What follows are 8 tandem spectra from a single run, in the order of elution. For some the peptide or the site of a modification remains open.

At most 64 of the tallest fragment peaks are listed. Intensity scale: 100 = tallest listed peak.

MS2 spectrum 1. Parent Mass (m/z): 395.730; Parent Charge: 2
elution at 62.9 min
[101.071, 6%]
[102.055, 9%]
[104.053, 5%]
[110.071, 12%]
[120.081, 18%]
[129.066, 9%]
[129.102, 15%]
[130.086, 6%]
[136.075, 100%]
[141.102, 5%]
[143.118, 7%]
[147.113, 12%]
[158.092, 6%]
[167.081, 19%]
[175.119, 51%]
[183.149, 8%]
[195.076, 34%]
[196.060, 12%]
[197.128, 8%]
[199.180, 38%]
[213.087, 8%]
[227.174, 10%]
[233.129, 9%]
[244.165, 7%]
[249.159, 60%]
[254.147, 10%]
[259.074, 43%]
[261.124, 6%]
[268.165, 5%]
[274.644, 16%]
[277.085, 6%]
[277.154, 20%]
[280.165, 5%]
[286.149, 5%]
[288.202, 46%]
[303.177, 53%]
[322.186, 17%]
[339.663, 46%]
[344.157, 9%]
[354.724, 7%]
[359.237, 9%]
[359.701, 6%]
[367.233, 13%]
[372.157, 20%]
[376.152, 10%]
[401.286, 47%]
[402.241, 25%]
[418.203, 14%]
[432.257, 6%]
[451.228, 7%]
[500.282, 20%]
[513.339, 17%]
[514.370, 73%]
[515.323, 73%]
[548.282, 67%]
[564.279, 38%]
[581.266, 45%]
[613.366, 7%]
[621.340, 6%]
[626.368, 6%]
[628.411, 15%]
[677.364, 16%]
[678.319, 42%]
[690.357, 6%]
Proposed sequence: AGFASLPK (confidence 0.20) or AGFSAIPK (confidence 0.15) or LLSGWSK (confidence 0.05)
More than one peptide fits the precursor and some of the fragments.
Annotated peaks, taking the likeliest candidate:
[101.071, 6%] <a2>
[102.055, 9%] <?>
[104.053, 5%] <?>
[110.071, 12%] <?>
[120.081, 18%] <imm F>
[129.066, 9%] <b2>
[129.102, 15%] <y1-H2O>
[130.086, 6%] <y1-NH3>
[136.075, 100%] <?>
[141.102, 5%] <?>
[143.118, 7%] <?>
[147.113, 12%] <y1>
[158.092, 6%] <?>
[167.081, 19%] <?>
[175.119, 51%] <?>
[183.149, 8%] <?>
[195.076, 34%] <?>
[196.060, 12%] <?>
[197.128, 8%] <?>
[199.180, 38%] <?>
[213.087, 8%] <?>
[227.174, 10%] <?>
[233.129, 9%] <?>
[244.165, 7%] <y2>
[249.159, 60%] <y5-H2O^2>
[254.147, 10%] <?>
[259.074, 43%] <?>
[261.124, 6%] <?>
[268.165, 5%] <?>
[274.644, 16%] <?>
[277.085, 6%] <?>
[277.154, 20%] <?>
[280.165, 5%] <?>
[286.149, 5%] <?>
[288.202, 46%] <?>
[303.177, 53%] <?>
[322.186, 17%] <?>
[339.663, 46%] <?>
[344.157, 9%] <?>
[354.724, 7%] <?>
[359.237, 9%] <?>
[359.701, 6%] <?>
[367.233, 13%] <?>
[372.157, 20%] <?>
[376.152, 10%] <?>
[401.286, 47%] <?>
[402.241, 25%] <?>
[418.203, 14%] <?>
[432.257, 6%] <?>
[451.228, 7%] <?>
[500.282, 20%] <?>
[513.339, 17%] <?>
[514.370, 73%] <?>
[515.323, 73%] <y5>
[548.282, 67%] <?>
[564.279, 38%] <?>
[581.266, 45%] <?>
[613.366, 7%] <?>
[621.340, 6%] <?>
[626.368, 6%] <?>
[628.411, 15%] <?>
[677.364, 16%] <?>
[678.319, 42%] <?>
[690.357, 6%] <?>

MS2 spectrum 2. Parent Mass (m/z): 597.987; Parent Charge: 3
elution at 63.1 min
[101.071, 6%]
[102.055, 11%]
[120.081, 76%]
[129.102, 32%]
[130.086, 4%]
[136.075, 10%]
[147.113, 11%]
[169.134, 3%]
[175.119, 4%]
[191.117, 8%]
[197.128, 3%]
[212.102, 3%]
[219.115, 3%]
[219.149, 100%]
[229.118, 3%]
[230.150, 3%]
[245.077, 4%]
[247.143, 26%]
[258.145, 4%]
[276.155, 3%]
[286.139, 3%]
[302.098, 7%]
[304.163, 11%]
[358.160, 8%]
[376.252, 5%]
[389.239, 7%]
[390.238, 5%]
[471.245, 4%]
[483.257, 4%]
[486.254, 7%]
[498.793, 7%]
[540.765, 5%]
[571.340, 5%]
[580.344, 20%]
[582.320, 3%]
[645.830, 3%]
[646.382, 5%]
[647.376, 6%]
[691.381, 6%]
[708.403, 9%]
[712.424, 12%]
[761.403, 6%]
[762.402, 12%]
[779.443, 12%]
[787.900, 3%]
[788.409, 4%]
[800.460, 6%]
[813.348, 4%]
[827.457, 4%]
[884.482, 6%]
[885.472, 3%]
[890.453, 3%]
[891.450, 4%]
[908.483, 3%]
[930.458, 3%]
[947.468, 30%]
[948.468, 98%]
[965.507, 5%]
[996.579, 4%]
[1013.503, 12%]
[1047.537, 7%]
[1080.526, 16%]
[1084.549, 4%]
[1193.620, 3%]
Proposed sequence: no peptide assigned

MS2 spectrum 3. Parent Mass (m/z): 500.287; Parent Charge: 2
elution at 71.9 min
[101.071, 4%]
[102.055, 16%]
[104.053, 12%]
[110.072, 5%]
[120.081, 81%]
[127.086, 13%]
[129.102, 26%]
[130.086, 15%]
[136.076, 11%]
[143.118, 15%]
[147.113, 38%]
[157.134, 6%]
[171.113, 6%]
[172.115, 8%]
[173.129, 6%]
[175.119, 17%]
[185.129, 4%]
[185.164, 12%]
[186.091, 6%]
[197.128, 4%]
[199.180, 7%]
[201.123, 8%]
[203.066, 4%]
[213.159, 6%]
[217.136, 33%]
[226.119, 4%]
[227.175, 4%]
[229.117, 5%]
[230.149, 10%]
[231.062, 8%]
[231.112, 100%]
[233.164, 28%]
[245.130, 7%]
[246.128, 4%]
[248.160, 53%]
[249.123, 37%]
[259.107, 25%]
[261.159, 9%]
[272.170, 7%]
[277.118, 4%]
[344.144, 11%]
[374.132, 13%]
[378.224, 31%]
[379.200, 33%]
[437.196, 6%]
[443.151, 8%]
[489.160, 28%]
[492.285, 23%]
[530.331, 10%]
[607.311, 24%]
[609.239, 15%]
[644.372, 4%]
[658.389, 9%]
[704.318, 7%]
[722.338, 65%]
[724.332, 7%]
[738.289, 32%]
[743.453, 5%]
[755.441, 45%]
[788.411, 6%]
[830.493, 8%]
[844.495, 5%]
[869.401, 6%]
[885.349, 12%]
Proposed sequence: MIPQEIIR (confidence 0.45) or MLPQEIIR (confidence 0.20)
I/L variants: identical fragment masses.
Annotated peaks, taking the likeliest candidate:
[101.071, 4%] <imm Q>
[102.055, 16%] <imm E>
[104.053, 12%] <imm M>
[110.072, 5%] <?>
[120.081, 81%] <?>
[127.086, 13%] <?>
[129.102, 26%] <?>
[130.086, 15%] <?>
[136.076, 11%] <?>
[143.118, 15%] <?>
[147.113, 38%] <?>
[157.134, 6%] <?>
[171.113, 6%] <?>
[172.115, 8%] <?>
[173.129, 6%] <?>
[175.119, 17%] <y1>
[185.129, 4%] <?>
[185.164, 12%] <?>
[186.091, 6%] <?>
[197.128, 4%] <?>
[199.180, 7%] <?>
[201.123, 8%] <?>
[203.066, 4%] <?>
[213.159, 6%] <?>
[217.136, 33%] <a2>
[226.119, 4%] <?>
[227.175, 4%] <?>
[229.117, 5%] <?>
[230.149, 10%] <?>
[231.062, 8%] <?>
[231.112, 100%] <?>
[233.164, 28%] <?>
[245.130, 7%] <b2>
[246.128, 4%] <?>
[248.160, 53%] <?>
[249.123, 37%] <?>
[259.107, 25%] <?>
[261.159, 9%] <?>
[272.170, 7%] <?>
[277.118, 4%] <?>
[344.144, 11%] <?>
[374.132, 13%] <?>
[378.224, 31%] <y6^2>
[379.200, 33%] <?>
[437.196, 6%] <?>
[443.151, 8%] <?>
[489.160, 28%] <?>
[492.285, 23%] <?>
[530.331, 10%] <y4>
[607.311, 24%] <?>
[609.239, 15%] <?>
[644.372, 4%] <?>
[658.389, 9%] <y5>
[704.318, 7%] <?>
[722.338, 65%] <?>
[724.332, 7%] <?>
[738.289, 32%] <?>
[743.453, 5%] <?>
[755.441, 45%] <y6>
[788.411, 6%] <?>
[830.493, 8%] <?>
[844.495, 5%] <?>
[869.401, 6%] <?>
[885.349, 12%] <?>
Looks chimeric with: EFDDLMTK (2+), giving y1 147.113, y2 248.160, b2 277.118, y3 379.200, y4 492.285, y5 607.311, y6 722.338, y7 869.401

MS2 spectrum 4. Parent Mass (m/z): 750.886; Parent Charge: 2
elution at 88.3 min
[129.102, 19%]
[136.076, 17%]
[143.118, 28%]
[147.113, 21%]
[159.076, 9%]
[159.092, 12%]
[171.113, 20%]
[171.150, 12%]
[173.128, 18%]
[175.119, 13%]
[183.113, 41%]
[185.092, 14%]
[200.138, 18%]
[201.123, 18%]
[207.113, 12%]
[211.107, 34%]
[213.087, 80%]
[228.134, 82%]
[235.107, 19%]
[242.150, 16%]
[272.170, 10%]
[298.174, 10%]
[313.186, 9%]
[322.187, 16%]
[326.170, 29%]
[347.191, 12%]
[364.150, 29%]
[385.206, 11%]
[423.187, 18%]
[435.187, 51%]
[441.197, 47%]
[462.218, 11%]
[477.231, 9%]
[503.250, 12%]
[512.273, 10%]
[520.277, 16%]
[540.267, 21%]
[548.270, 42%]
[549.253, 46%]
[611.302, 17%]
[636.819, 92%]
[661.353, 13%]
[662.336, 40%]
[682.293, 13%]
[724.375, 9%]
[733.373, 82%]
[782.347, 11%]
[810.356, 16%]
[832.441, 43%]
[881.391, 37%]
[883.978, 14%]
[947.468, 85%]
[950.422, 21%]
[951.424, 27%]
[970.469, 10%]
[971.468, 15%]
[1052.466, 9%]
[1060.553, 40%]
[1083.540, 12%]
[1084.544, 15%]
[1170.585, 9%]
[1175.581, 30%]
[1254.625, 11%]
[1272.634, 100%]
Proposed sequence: no peptide assigned
A peptide near this m/z would explain some peaks: LNPDIDVAISDAEK (2+), giving y1 147.113, b2 228.134, y3 347.191, y4 462.218, y5 549.253, y6 662.336, y7 733.373, y8 832.441, y9 947.468, y10 1060.553, y11 1175.581, y12 1272.634

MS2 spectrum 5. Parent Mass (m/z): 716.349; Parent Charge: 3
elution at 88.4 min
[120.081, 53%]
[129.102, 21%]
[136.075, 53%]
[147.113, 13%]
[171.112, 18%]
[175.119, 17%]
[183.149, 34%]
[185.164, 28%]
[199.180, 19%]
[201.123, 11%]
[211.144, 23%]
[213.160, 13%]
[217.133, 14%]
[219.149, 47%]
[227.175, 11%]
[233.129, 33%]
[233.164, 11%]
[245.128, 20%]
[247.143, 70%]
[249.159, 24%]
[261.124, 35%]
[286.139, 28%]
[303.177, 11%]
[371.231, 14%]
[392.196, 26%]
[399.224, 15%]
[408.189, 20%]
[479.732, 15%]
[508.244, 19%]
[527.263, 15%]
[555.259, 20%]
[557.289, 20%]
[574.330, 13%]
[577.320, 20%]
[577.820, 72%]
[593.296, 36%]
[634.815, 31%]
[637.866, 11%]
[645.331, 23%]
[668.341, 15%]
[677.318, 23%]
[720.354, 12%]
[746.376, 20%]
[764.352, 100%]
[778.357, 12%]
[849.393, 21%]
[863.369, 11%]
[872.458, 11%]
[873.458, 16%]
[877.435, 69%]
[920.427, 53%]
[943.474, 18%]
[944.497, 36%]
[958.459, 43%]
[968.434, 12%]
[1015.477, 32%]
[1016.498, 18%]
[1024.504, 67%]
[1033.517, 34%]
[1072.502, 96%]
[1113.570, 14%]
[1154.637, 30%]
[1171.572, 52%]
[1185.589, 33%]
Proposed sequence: unknown

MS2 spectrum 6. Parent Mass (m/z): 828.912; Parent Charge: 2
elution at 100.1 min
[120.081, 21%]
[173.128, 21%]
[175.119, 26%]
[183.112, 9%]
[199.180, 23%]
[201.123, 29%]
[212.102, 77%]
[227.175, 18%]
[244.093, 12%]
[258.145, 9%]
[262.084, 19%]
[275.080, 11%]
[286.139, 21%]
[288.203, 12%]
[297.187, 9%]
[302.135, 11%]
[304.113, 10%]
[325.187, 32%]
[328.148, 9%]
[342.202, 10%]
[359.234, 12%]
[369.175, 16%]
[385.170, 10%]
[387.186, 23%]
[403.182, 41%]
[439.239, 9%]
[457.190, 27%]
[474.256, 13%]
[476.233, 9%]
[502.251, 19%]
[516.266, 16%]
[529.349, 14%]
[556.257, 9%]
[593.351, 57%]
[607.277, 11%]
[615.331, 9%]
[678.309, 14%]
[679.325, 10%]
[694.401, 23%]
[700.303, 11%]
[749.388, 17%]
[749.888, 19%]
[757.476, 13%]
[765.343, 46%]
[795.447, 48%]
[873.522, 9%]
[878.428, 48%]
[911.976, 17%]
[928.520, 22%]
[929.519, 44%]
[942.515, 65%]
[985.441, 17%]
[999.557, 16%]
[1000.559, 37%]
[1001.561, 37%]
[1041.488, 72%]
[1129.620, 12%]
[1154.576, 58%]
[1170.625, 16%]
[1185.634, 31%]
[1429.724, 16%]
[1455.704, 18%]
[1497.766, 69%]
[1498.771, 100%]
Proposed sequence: unidentified
A peptide near this m/z would explain some peaks: VTSDVLYLSAMEEAK (2+), giving b2 201.123, b4 403.182, y4 476.233, b5 502.251, y5 607.277, b6 615.331, y6 678.309, y7 765.343, y8 878.428, y9 1041.488, y10 1154.576, y13 1455.704

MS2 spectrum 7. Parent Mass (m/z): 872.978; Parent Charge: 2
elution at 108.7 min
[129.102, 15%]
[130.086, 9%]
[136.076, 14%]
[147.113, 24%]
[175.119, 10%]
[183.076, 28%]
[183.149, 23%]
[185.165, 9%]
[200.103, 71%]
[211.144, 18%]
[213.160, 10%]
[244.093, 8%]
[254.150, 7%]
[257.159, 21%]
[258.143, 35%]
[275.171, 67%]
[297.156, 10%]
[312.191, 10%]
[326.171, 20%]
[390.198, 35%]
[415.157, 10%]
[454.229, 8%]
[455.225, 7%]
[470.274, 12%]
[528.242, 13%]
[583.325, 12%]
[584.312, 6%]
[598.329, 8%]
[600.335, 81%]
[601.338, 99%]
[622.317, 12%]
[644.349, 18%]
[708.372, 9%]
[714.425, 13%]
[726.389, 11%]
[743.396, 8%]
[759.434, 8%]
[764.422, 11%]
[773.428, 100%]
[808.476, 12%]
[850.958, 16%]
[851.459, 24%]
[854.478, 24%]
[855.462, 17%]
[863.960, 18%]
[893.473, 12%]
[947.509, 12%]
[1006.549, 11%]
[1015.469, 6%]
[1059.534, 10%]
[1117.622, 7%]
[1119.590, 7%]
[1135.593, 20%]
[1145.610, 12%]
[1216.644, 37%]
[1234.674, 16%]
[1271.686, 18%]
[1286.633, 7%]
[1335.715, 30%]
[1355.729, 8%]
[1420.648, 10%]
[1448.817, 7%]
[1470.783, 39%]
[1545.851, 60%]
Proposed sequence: PAIYRPALC(cam)TIVDGAK (confidence 0.30)
Annotated peaks:
[129.102, 15%] <y1-H2O>
[130.086, 9%] <y1-NH3>
[136.076, 14%] <imm Y>
[147.113, 24%] <y1>
[175.119, 10%] <?>
[183.076, 28%] <?>
[183.149, 23%] <?>
[185.165, 9%] <?>
[200.103, 71%] <?>
[211.144, 18%] <?>
[213.160, 10%] <?>
[244.093, 8%] <?>
[254.150, 7%] <?>
[257.159, 21%] <y3-H2O>
[258.143, 35%] <y3-NH3>
[275.171, 67%] <y3>
[297.156, 10%] <?>
[312.191, 10%] <?>
[326.171, 20%] <?>
[390.198, 35%] <y4>
[415.157, 10%] <?>
[454.229, 8%] <?>
[455.225, 7%] <?>
[470.274, 12%] <?>
[528.242, 13%] <?>
[583.325, 12%] <b5-H2O>
[584.312, 6%] <b5-NH3>
[598.329, 8%] <?>
[600.335, 81%] <?>
[601.338, 99%] <b5>
[622.317, 12%] <?>
[644.349, 18%] <?>
[708.372, 9%] <?>
[714.425, 13%] <?>
[726.389, 11%] <?>
[743.396, 8%] <?>
[759.434, 8%] <?>
[764.422, 11%] <?>
[773.428, 100%] <?>
[808.476, 12%] <?>
[850.958, 16%] <?>
[851.459, 24%] <?>
[854.478, 24%] <?>
[855.462, 17%] <?>
[863.960, 18%] <parent-H2O^2>
[893.473, 12%] <?>
[947.509, 12%] <?>
[1006.549, 11%] <?>
[1015.469, 6%] <?>
[1059.534, 10%] <?>
[1117.622, 7%] <?>
[1119.590, 7%] <?>
[1135.593, 20%] <?>
[1145.610, 12%] <?>
[1216.644, 37%] <?>
[1234.674, 16%] <?>
[1271.686, 18%] <?>
[1286.633, 7%] <?>
[1335.715, 30%] <?>
[1355.729, 8%] <b12>
[1420.648, 10%] <?>
[1448.817, 7%] <?>
[1470.783, 39%] <b13>
[1545.851, 60%] <?>
Looks chimeric with: DQGNLPDLETLTASAAK (2+), giving b2 244.093, b4 415.157, b5 528.242, y11 1119.590, y12 1216.644

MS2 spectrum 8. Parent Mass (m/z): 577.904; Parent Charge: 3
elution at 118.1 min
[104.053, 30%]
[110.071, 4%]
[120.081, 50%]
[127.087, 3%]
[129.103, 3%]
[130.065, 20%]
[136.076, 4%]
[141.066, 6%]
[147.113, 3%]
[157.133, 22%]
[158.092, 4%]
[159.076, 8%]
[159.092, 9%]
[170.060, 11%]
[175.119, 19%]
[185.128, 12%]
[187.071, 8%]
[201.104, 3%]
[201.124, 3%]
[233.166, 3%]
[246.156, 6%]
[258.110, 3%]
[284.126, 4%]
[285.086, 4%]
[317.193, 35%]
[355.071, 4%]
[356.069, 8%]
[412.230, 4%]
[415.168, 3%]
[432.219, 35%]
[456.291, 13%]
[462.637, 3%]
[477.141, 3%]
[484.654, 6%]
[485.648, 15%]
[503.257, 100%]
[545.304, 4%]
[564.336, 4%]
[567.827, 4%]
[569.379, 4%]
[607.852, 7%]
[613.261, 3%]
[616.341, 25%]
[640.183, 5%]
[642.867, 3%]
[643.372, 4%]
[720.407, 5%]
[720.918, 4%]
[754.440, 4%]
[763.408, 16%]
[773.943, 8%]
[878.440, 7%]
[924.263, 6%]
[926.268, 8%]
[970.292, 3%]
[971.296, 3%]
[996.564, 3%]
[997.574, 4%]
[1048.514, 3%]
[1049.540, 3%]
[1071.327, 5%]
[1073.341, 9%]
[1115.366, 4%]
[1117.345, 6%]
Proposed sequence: not identified

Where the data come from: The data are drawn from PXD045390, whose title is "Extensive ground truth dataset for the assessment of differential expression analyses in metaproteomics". The proteins underwent trypsin digestion. These are HCD spectra acquired on Orbitrap Exploris 480.